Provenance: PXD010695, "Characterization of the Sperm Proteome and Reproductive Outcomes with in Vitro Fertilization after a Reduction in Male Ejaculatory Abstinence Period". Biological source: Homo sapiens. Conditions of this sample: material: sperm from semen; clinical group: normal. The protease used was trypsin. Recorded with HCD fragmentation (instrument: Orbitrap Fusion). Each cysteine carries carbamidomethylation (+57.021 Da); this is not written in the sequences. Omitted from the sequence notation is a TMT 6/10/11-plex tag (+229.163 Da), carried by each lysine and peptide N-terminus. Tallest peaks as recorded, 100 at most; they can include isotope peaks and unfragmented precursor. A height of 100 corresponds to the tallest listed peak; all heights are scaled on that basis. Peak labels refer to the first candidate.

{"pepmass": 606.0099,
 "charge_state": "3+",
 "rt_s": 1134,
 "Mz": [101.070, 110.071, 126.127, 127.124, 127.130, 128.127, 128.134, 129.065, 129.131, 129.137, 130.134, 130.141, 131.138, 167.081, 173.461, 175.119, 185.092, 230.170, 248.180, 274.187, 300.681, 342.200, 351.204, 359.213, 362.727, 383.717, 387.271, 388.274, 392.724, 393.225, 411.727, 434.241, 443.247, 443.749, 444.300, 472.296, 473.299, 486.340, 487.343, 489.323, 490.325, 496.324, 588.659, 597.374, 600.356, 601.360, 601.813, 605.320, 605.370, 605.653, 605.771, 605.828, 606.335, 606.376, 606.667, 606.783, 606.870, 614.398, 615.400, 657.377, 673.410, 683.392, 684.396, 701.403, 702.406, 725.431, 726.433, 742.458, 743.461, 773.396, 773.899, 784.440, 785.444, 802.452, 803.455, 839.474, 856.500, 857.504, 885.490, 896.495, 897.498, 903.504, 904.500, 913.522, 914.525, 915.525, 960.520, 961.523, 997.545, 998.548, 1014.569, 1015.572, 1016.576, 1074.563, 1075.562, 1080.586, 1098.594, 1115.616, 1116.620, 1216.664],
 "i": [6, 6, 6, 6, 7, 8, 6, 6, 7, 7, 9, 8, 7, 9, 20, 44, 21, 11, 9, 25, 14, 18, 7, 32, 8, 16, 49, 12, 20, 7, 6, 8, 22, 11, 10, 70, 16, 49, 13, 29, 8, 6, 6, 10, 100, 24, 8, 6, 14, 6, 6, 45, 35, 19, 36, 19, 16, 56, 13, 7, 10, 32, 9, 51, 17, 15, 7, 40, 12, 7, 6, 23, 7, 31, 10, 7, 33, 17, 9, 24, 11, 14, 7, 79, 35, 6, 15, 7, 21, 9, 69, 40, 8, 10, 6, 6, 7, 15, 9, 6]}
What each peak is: 175.12 = y1 +R, 274.19 = y2 +V, 387.27 = y3 +L, 486.34 = y4 +V, 614.40 = y5 +Q, 742.46 = y6 +Q, 856.50 = y7 +N, 913.52 = y8 +G, 1014.57 = y9 +T, 1115.62 = y10 +T, 1216.66 = y11 +T, 359.21 = b1 +E, 472.30 = b2 +I, 600.36 = b3 +Q, 701.40 = b4 +T, 802.45 = b5 +T, 903.50 = b6 +T, 960.52 = b7 +G, 1074.56 = b8 +N, 597.37 = y5-NH3, 725.43 = y6-NH3, 839.47 = y7-NH3, 896.50 = y8-NH3, 997.55 = y9-NH3, 1098.59 = y10-NH3, 683.39 = b4-H2O, 784.44 = b5-H2O, 885.49 = b6-H2O, 444.30 = a2, 673.41 = a4, 101.07 = immonium Q, 230.17 = whole tag, 126.13 = tag reporter, 127.12 = tag reporter, 127.13 = tag reporter, 128.13 = tag reporter, 128.13 = tag reporter, 129.13 = tag reporter, 129.14 = tag reporter, 130.13 = tag reporter, 130.14 = tag reporter, 131.14 = tag reporter, 388.27 = y3 isotope, 473.30 = b2 isotope, 487.34 = y4 isotope, 601.36 = b3 isotope, 615.40 = y5 isotope, 684.40 = b4-H2O isotope, 702.41 = b4 isotope, 726.43 = y6-NH3 isotope, 743.46 = y6 isotope, 785.44 = b5-H2O isotope, 803.46 = b5 isotope, 857.50 = y7 isotope, 897.50 = y8-NH3 isotope, 904.50 = b6 isotope, 914.53 = y8 isotope, 915.53 = y8 2nd isotope, 961.52 = b7 isotope, 998.55 = y9-NH3 isotope, 1015.57 = y9 isotope, 1016.58 = y9 2nd isotope, 1075.56 = b8 isotope, 1116.62 = y10 isotope
Ranked matches: {"EIQTTTGNQQVLVR": "confident"}
PTMs: only the fixed ones
Chemical formula: C74[13C]4H135N22[15N]O26
Calculated monoisotopic mass: 1815.0053 Da
Intensity explained: 73%
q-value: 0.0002
Species: Homo sapiens
Residues the ladder does not order: none